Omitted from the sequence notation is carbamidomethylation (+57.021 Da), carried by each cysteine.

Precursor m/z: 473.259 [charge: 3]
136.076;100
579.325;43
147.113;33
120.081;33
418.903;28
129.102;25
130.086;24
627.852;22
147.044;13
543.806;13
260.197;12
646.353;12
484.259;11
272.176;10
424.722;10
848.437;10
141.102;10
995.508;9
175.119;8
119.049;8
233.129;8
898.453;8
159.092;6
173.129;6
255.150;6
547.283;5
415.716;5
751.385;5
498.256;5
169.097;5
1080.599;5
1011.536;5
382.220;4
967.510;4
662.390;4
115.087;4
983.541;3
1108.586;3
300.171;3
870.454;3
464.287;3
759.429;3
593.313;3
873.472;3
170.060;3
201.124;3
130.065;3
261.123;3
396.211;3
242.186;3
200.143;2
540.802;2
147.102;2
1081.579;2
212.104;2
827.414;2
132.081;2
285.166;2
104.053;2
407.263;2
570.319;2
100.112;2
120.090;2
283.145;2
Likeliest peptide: YPAGRPNPTGFLK (prob. 0.99)
Formula: C66H100N18O17 | Theoretical neutral mass: 1416.7514 Da | Intensity explained: 65% | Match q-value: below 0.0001 | Protein match: Parkin-co-regulated gene product (PACRG, B1B601) | Position in protein: 71-83 | Organism: Chlamydomonas reinhardtii | Precursor neutral mass: 1416.755 Da | Order not fixed by the main ion series: G4-N7, P8-T9
Fragment annotation:
y1: 147.113
y2: 260.197
y3: 407.263
y4: 464.287
y6: 662.390
y10^2: 543.806
y11^2: 579.325
y12^2: 627.852
y12^3: 418.903
b2: 261.123
y1-18: 129.102
y1-17: 130.086
y2-18: 242.186
y11-18^2: 570.319
a2: 233.129
internal PA-28: 141.102
internal PA: 169.097
internal PN: 212.104
internal AGR: 285.166
internal PAGR: 382.220
internal PAGRPN: 593.313
imm. F: 120.081
imm. Y: 136.076

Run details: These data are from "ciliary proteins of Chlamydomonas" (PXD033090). The sample under study is from Chlamydomonas reinhardtii. Recorded for this sample: strain: 21gr (CC-1690, mt+); genotype: wild type; material: cilia. Proteins were subjected to digestion with trypsin. The mass spectrometer used was Q Exactive HF, with HCD as the fragmentation method.